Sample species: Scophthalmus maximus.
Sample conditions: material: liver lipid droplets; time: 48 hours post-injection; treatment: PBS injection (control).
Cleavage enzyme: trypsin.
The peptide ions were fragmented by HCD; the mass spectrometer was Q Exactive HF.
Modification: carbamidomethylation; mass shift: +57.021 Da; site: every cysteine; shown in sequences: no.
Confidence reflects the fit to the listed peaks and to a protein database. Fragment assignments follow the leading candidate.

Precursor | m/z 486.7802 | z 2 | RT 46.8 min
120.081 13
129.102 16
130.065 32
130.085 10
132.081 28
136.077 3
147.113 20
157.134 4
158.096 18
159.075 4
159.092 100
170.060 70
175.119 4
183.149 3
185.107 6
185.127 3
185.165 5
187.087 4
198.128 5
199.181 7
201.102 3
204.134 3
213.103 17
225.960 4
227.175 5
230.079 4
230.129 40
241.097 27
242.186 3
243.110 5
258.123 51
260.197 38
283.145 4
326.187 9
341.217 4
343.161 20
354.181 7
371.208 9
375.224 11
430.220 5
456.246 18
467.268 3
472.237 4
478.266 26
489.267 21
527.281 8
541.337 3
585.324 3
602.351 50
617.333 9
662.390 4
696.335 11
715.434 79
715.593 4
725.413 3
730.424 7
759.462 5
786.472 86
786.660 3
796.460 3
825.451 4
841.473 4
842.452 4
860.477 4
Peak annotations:
y1 147.113
y2 260.197
y3 375.224
y4 489.267
y5 602.351
y6 715.434
y7 786.472
b2 258.123
b3 371.208
y1-H2O 129.102
y1-NH3 130.085
y2-H2O 242.186
y4-NH3 472.237
y5-NH3 585.324
b6-NH3 696.335
a2 230.129
precursor-NH3 2+ 478.266
int(AI-CO) 157.134
int(AI) 185.127
int(II-CO) 199.181
int(II) 227.175
int(ND) 230.079
int(IIN) 341.217
int(IND) 343.161
int(IIND) 456.246
imm W 159.092
Assignment: WAIINDLK
Assignment confidence: very high, 99%
Modifications: none; Calculated mass: 971.5440 Da; Residues whose order the peaks leave open: none